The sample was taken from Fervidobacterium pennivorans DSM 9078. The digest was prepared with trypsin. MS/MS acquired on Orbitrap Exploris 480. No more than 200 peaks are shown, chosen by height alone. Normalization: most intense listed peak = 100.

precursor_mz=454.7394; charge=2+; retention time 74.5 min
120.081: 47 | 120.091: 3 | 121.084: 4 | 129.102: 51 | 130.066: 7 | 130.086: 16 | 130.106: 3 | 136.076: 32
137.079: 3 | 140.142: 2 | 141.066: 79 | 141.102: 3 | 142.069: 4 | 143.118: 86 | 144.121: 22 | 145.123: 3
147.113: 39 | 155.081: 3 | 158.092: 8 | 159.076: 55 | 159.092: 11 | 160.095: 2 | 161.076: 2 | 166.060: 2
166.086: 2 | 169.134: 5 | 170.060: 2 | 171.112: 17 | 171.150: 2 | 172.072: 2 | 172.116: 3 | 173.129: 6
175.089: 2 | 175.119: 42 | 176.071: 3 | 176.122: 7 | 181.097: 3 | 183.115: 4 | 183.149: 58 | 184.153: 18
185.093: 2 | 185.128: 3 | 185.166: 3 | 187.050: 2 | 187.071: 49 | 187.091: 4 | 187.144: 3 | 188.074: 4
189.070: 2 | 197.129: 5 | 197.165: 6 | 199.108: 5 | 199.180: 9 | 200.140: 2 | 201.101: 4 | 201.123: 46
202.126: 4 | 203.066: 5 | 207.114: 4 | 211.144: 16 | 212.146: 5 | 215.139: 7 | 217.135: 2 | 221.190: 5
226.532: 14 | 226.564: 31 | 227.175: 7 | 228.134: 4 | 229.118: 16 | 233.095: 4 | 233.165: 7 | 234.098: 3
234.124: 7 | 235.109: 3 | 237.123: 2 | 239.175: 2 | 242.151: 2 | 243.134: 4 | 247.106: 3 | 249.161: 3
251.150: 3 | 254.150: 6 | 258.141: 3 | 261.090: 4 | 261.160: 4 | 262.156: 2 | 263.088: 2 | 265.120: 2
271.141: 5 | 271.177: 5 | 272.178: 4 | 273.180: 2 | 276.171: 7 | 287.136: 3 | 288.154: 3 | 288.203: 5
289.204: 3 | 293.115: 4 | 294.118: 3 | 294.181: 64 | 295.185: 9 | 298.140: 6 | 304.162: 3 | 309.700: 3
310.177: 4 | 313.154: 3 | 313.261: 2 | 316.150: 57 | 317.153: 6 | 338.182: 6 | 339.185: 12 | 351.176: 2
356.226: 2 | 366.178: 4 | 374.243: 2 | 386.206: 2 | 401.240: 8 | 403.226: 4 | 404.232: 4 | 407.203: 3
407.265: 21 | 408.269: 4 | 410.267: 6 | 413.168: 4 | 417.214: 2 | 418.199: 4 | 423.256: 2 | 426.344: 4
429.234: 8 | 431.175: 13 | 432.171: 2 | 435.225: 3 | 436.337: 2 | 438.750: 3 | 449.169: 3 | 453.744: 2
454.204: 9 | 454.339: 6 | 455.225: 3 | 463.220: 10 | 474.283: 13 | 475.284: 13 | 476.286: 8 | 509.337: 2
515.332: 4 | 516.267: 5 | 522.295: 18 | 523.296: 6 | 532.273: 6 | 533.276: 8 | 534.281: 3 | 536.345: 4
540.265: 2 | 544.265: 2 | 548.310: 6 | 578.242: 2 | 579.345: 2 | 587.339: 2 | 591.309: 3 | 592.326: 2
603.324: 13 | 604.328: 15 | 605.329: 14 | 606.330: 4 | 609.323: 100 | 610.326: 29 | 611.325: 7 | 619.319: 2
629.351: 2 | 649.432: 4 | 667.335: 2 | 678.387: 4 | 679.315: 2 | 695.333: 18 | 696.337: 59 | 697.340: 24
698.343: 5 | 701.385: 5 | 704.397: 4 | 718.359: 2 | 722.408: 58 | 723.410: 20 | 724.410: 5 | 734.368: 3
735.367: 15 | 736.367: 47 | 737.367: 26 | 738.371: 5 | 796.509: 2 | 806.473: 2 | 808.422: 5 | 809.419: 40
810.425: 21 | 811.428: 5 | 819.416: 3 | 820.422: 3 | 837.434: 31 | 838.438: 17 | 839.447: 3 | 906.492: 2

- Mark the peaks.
  147.11	y1 +K
294.18	y2 +F
407.27	y3 +L
522.30	y4 +D
609.32	y5 +S
722.41	y6 +I
837.43	y7 +D
187.07	b2 +AD
129.10	y1-H2O
130.09	y1-NH3
276.17	y2-H2O
591.31	y5-H2O
704.40	y6-H2O
159.08	a2
298.14	internal DIS-H2O
316.15	internal DIS
429.23	internal ISDL
431.18	internal DISD
463.22	internal SDLF
120.08	Imm-F
121.08	Imm-F isotope
130.11	y1-H2O isotope
188.07	b2 isotope
295.19	y2 isotope
317.15	internal DIS isotope
408.27	y3 isotope
523.30	y4 isotope
610.33	y5 isotope
611.33	y5 2nd isotope
723.41	y6 isotope
724.41	y6 2nd isotope
838.44	y7 isotope
839.45	y7 2nd isotope

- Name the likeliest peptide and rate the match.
  ADISDLFK
Estimated confidence: 99%

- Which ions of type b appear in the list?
  b2.

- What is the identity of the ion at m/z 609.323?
  That peak, m/z 609.323, is y5: the last 5 residues (SDLFK), charge 1+.

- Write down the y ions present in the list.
  y1, y2, y3, y4, y5, y6 and y7.

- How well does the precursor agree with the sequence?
  The mass error is -0.9 ppm, as the calculated m/z is 454.7398.